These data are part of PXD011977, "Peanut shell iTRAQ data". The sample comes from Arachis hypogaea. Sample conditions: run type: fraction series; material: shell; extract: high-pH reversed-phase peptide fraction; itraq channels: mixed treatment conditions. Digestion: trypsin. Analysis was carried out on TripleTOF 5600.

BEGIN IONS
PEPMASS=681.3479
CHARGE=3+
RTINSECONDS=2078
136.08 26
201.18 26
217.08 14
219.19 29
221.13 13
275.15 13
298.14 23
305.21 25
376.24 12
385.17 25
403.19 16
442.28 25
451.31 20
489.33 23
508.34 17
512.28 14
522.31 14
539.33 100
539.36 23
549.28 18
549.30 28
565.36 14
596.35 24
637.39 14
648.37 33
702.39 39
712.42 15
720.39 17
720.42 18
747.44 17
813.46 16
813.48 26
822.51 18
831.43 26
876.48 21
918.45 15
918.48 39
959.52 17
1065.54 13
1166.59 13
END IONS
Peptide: (itraq8)-PM(ox)VVETFSEYPPLGR
Posterior probability: 99%
Formula: C86[13C]7H144N21[15N]O27S | Calculated mass: 2041.0497 Da | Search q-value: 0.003 | Neutral mass: 2041.022 Da | Order not fixed by the main ion series: P1-M2, P12-R15
Fragment matches:
- 442.28: y4
- 539.33: y5 +P
- 702.39: y6 +Y
- 831.43: y7 +E
- 918.48: y8 +S
- 1065.54: y9 +F
- 1166.59: y10 +T
- 549.30: b2 +(itraq8)-PM(ox)
- 648.37: b3 +V
- 747.44: b4 +V
- 876.48: b5 +E
- 522.31: y5-17
- 959.52: b6-18
- 136.08: imm Y